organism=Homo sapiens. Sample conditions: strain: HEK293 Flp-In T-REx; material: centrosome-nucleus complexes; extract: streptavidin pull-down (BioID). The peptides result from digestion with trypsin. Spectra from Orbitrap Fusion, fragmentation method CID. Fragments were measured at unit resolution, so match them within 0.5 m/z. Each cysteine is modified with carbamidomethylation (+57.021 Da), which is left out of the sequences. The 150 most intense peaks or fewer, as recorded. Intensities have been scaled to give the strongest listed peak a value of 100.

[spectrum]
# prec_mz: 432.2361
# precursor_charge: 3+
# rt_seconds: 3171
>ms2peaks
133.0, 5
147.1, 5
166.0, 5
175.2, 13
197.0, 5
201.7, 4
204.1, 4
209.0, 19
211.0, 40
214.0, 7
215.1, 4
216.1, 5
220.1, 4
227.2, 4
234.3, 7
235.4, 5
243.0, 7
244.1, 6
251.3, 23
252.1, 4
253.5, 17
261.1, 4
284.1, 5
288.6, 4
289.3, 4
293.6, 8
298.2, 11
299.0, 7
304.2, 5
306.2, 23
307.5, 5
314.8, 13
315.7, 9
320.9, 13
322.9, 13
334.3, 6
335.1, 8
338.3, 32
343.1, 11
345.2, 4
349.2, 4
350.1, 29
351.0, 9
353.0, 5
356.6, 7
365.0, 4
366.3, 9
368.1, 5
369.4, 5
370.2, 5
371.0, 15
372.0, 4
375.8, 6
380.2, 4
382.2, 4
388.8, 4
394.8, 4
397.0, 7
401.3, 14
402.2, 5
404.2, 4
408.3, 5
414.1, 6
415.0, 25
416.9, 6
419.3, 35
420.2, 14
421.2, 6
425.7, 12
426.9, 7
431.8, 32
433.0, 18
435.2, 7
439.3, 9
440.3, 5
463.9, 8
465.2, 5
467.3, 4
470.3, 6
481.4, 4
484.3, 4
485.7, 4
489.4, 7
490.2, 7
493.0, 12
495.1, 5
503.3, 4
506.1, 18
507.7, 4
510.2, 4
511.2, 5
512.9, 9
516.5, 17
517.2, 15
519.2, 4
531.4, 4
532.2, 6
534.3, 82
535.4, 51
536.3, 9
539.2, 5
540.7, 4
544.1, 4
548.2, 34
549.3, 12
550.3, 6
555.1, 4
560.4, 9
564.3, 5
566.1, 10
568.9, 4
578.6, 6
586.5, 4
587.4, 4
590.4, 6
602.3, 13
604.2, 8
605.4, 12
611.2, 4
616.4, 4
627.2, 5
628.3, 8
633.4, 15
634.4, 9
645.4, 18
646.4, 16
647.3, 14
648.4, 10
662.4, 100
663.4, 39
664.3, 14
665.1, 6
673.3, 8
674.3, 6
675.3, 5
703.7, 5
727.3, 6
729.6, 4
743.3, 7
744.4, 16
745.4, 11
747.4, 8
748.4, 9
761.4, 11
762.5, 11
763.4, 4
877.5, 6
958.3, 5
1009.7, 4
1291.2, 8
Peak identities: 175.2: y1, 306.2: y2, 419.3: y3, 548.2: y4, 662.4: y5, 761.4: y6, 251.3: b2, 338.3: b3, 534.3: b5, 633.4: b6, 747.4: b7, 401.3: y3-H2O, 531.4: y4-NH3, 645.4: y5-NH3, 744.4: y6-NH3, 402.2: y3-H2O isotope, 549.3: y4 isotope, 663.4: y5 isotope
Leading candidate: IHSPVVNELMR (0.99)
Precursor error: +0.1 ppm
Matched intensity: 31%
Backbone bonds with an ion: 8 of 10
Protein: Nucleolar protein 58 (NOP58, Q9Y2X3)
Organism: Homo sapiens
Peptide ends: one end was not made by the enzyme
Stretches of unproven order: I1-H2, P4-V5